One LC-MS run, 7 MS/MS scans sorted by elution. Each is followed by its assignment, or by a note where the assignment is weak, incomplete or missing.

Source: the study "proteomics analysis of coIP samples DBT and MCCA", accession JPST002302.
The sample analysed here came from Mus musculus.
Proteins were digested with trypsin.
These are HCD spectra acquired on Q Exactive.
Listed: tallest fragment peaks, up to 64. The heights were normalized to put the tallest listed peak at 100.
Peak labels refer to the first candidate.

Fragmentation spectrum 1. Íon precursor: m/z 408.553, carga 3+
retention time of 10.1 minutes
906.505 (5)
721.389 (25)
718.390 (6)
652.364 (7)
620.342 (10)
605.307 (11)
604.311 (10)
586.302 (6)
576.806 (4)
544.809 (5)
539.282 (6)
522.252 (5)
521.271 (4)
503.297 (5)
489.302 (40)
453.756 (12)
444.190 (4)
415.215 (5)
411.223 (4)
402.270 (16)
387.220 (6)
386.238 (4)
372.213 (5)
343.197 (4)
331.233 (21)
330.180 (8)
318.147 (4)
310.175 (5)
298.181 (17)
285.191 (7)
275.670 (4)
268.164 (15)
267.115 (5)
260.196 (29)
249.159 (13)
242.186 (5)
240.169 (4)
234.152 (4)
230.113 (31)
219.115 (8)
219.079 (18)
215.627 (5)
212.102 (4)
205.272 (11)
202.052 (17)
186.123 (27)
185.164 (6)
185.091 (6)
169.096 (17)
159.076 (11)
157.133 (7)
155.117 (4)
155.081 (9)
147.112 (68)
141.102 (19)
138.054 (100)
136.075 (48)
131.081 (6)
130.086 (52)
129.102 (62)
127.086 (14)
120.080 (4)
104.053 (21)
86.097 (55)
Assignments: {"y1 +K": 147.112, "y2 +L": 260.196, "y3 +A": 331.233, "y4 +A": 402.270, "y5 +S": 489.302, "y6 +M": 620.342, "y7 +T": 721.389, "y8 +K(cam)": 906.505, "y8^2+": 453.756, "y10^2+ +M(ox)V": 576.806, "b2 +AM(ox)": 219.079, "b3 +V": 318.147, "b5 +K(cam)T": 604.311, "y1-18": 129.102, "y1-17": 130.086, "y2-18": 242.186, "y10-64^2+": 544.809, "b2-64": 155.081, "b5-18": 586.302, "p-64^3+": 387.220, "internal SA-28": 131.081, "internal SA": 159.076, "internal SAA-18": 212.102, "internal SAA": 230.113, "internal VK(cam)": 285.191, "internal SAAL": 343.197, "internal VK(cam)T": 386.238, "immonium L/I": 86.097, "immonium M": 104.053}
Top candidate: AM(ox)VK(cam)TMSAALK
Chance of being right: 90%
Monoisotopic mass: 1222.6414 Da | Protein match: Lipoamide acyltransferase component of branched-chain alpha-keto acid dehydrogenase complex, mitochondrial (Dbt, P53395) | Observed mass: 1222.637 Da

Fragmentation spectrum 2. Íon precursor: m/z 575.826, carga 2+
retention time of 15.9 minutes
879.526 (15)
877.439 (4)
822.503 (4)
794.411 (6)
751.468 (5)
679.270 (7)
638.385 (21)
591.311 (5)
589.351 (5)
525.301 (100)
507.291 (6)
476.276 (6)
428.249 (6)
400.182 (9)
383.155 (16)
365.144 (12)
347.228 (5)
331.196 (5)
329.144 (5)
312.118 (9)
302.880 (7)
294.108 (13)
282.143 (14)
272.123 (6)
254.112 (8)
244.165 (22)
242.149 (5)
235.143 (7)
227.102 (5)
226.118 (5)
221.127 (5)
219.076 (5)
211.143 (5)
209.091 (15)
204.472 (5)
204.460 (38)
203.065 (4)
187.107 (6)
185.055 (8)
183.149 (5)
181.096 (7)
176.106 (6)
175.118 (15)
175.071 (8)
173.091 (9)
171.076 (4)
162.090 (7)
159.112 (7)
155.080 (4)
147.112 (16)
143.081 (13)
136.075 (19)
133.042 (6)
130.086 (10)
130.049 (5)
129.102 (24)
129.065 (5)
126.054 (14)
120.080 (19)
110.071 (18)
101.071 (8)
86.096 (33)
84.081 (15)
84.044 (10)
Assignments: {"y1 +K": 147.112, "y2 +P": 244.165, "y3 +S": 331.196, "y4 +P": 428.249, "y5 +P": 525.301, "y6 +L": 638.385, "y7 +I": 751.468, "y8 +A": 822.503, "y9 +G": 879.526, "b1 +(ac)-Q": 171.076, "b2 +T": 272.123, "b3 +G": 329.144, "b4 +A": 400.182, "y1-18": 129.102, "y1-17": 130.086, "y5-18": 507.291, "b2-18": 254.112, "b3-17": 312.118, "b4-17": 383.155, "a1": 143.081, "internal GA": 129.065, "internal LP-28": 183.149, "internal LP": 211.143, "internal GAI": 242.149, "internal PPS": 282.143, "immonium Q-17": 84.044, "immonium K-17": 84.081, "immonium L/I": 86.096, "immonium Q": 101.071}
Top candidate: (ac)-QTGAILPPSPK
Chance of being right: 90%
Monoisotopic mass: 1149.6394 Da | Protein match: Lipoamide acyltransferase component of branched-chain alpha-keto acid dehydrogenase complex, mitochondrial (Dbt, P53395) | Observed mass: 1149.637 Da

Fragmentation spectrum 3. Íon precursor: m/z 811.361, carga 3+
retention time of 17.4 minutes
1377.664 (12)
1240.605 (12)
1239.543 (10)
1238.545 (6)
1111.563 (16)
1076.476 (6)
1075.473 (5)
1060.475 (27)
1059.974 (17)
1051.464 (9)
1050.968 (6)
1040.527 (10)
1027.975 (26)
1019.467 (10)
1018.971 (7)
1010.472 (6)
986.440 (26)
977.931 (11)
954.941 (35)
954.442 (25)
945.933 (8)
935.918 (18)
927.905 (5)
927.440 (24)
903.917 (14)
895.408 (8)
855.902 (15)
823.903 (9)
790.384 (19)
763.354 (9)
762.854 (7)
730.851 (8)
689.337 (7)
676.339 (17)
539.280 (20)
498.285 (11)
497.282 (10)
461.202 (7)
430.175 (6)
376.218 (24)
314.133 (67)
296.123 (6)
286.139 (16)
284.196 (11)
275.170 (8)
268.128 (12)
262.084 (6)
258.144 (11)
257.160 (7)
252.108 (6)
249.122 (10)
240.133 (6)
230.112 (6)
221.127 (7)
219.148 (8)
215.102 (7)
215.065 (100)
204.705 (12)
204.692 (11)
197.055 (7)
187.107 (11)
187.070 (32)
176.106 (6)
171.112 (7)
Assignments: {"y2 +QK": 275.170, "y3 +T": 376.218, "y4 +Y": 539.280, "y5 +H": 676.339, "y6 +N": 790.384, "y7 +H": 927.440, "y8 +L": 1040.527, "y9 +A": 1111.563, "y10 +E": 1240.605, "y11 +H": 1377.664, "y11^2+": 689.337, "y12^2+ +M(ox)": 762.854, "y14^2+ +SV": 855.902, "y15^2+ +C(cam)": 935.918, "y16^2+ +T": 986.440, "y17^2+ +F": 1059.974, "b2 +(ac)-GD": 215.065, "b3 +V": 314.133, "b4 +F": 461.202, "y2-18": 257.160, "y2-17": 258.144, "y12-64^2+": 730.851, "y14-64^2+": 823.903, "y15-64^2+": 903.917, "y16-64^2+": 954.442, "y16-17^2+": 977.931, "y17-64^2+": 1027.975, "y17-18^2+": 1050.968, "y17-17^2+": 1051.464, "b2-18": 197.055, "b3-18": 296.123, "a2": 187.070, "a3": 286.139, "internal SV": 187.107, "internal DV": 215.102, "internal FT-28": 221.127, "internal TQ": 230.112, "internal FT": 249.122, "internal HN": 252.108, "internal TC(cam)": 262.084, "y12^2+ M+1": 763.354, "y16-64^2+ M+1": 954.941, "y17^2+ M+1": 1060.475}
Top candidate: (ac)-GDVFTC(cam)SVM(ox)HEALHNHYTQK
Chance of being right: 90%
Monoisotopic mass: 2431.0685 Da | Observed mass: 2431.061 Da

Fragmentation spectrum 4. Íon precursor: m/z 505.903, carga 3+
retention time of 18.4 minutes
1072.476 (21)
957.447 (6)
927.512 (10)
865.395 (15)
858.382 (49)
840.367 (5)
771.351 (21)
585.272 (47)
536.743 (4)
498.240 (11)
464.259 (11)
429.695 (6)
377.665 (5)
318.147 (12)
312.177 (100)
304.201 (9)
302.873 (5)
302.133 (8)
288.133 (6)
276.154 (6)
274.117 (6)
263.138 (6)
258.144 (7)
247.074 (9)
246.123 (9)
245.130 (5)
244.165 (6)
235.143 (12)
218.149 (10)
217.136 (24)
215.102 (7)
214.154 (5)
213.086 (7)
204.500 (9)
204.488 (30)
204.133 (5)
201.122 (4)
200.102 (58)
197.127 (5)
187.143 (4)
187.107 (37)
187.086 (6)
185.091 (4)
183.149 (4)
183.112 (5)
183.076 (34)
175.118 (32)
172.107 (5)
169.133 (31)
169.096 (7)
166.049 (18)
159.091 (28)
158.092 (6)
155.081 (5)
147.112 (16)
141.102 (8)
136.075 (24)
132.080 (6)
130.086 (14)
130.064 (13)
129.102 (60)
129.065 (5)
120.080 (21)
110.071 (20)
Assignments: {"y1 +R": 175.118, "y2 +H": 312.177, "y4 +AD": 498.240, "y5 +S": 585.272, "y6 +W": 771.351, "y7 +S": 858.382, "y7^2+": 429.695, "y8 +V": 957.447, "y9 +N(deam)": 1072.476, "y9^2+": 536.743, "b2 +AQ": 200.102, "y1-17": 158.092, "y6-17^2+": 377.665, "y7-18": 840.367, "b2-17": 183.076, "a2": 172.107, "internal VS-18": 169.096, "internal VS": 187.107, "internal N(deam)V": 215.102, "internal IM-28": 217.136, "internal IM": 245.130, "internal SW-28": 246.123, "internal MN(deam)": 247.074, "internal SW": 274.117, "internal N(deam)VS": 302.133, "immonium H": 110.071, "immonium W": 159.091}
Top candidate: AQIMN(deam)VSWSADHR
Chance of being right: 99%
Monoisotopic mass: 1514.6936 Da | Protein match: Lipoamide acyltransferase component of branched-chain alpha-keto acid dehydrogenase complex, mitochondrial (Dbt, P53395) | Observed mass: 1514.687 Da

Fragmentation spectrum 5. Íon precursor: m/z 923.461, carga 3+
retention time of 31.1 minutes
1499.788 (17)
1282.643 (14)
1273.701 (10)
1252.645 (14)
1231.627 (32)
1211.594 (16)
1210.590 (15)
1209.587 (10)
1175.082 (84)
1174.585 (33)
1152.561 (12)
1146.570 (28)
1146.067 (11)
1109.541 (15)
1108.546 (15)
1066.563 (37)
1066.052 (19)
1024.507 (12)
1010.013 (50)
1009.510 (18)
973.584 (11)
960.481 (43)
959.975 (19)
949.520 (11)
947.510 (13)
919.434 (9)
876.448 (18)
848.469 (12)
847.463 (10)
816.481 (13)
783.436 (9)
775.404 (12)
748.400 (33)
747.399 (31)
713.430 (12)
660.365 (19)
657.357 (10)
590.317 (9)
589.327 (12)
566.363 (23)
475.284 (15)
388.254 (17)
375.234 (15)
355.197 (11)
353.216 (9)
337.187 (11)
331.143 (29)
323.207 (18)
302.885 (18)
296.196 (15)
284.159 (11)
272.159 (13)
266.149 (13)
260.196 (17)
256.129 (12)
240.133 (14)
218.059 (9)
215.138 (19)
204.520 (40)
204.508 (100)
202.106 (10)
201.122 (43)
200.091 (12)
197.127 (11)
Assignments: {"y7": 816.481, "y17^2+": 1024.507, "b10": 1066.563, "b16^2+": 919.434, "b12-18": 1252.645}
Top candidate: TM(ox)SAALKIPHFGYC(cam)DEIDLTQLVK isolated at M+2
Chance of being right: 25%
Observed mass: 2767.361 Da (M+2 peak)

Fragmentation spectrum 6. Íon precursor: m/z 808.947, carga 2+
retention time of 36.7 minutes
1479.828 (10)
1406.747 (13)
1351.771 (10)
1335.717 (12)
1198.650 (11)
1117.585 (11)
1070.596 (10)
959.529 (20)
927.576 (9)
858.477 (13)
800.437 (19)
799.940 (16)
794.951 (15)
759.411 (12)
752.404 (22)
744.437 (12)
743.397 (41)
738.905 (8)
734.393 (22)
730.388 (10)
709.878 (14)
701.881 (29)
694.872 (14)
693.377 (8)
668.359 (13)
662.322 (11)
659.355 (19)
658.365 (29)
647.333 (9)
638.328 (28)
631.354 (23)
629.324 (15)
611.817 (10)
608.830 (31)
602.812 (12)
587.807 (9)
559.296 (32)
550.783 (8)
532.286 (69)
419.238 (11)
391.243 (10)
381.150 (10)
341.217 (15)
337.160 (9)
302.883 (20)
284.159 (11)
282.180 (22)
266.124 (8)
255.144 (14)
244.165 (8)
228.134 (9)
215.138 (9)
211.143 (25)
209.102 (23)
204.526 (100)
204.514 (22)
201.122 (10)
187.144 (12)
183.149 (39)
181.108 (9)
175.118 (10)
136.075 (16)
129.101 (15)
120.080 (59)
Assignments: {"y1 +R": 175.118, "y5": 658.365, "y9": 1070.596, "y10 +Q": 1198.650, "y11 +H": 1335.717, "y11^2+": 668.359, "b3 +API": 282.180, "b4 +H": 419.238, "b9": 959.529, "y11-18^2+": 659.355, "a4": 391.243, "p-18^2+": 799.940, "p-17^2+": 800.437}
Top candidate: APIHQLVAQ(deam)SPWLR
Chance of being right: 25%
Close rivals: APHIQLVAQ(deam)SPWLR, probability 10%
Observed mass: 1615.879 Da

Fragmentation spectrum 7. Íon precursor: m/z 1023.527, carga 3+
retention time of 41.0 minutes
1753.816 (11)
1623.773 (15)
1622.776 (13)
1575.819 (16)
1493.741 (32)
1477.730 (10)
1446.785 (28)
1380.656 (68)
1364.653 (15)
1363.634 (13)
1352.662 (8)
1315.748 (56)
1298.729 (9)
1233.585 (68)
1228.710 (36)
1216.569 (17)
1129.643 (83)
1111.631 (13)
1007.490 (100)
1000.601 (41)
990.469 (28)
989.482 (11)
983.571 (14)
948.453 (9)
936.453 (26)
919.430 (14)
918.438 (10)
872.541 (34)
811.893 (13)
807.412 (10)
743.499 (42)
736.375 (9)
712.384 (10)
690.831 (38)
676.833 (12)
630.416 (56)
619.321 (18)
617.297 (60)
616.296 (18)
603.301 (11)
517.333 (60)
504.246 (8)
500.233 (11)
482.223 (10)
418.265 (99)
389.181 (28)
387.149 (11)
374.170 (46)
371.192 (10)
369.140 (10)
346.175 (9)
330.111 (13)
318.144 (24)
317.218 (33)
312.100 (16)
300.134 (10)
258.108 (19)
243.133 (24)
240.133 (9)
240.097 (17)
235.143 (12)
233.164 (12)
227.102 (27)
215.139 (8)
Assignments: {"y3 +GIK": 317.218, "y4 +T": 418.265, "y5 +V": 517.333, "y6 +L": 630.416, "y7 +I": 743.499, "y8 +E": 872.541, "y9 +Q": 1000.601, "y10 +E": 1129.643, "y11 +V": 1228.710, "y12 +S": 1315.748, "y13 +M": 1446.785, "y14 +E": 1575.819, "b2 +(ac)-QF": 318.144, "b3 +A": 389.181, "b6 +PIH": 736.375, "b7 +A": 807.412, "b8 +E": 936.453, "b9 +A": 1007.490, "b9^2+": 504.246, "b11 +PE": 1233.585, "b11^2+": 617.297, "b12 +F": 1380.656, "b12^2+": 690.831, "b13 +I": 1493.741, "b14 +E": 1622.776, "b14^2+": 811.893, "b15 +M": 1753.816, "y9-17": 983.571, "y10-18": 1111.631, "b2-18": 300.134, "b8-18": 918.438, "b8-17": 919.430, "b9-18": 989.482, "b9-17": 990.469, "b11-17": 1216.569, "b12-17": 1363.634, "a12": 1352.662, "internal IE-28": 215.139, "internal PE": 227.102, "internal EQ-18": 240.097, "internal IE": 243.133, "internal EQ": 258.108, "internal EQE-18": 369.140, "internal QEI": 371.192, "internal PEF": 374.170, "internal EQE": 387.149, "internal EQEI": 500.233, "internal PEFIE": 616.296, "internal PIHAEA": 619.321, "b14 M+1": 1623.773}
Top candidate: (ac)-QFAPIHAEAPEFIEMSVEQEILVTGIK
Chance of being right: 50%
Observed mass: 3067.559 Da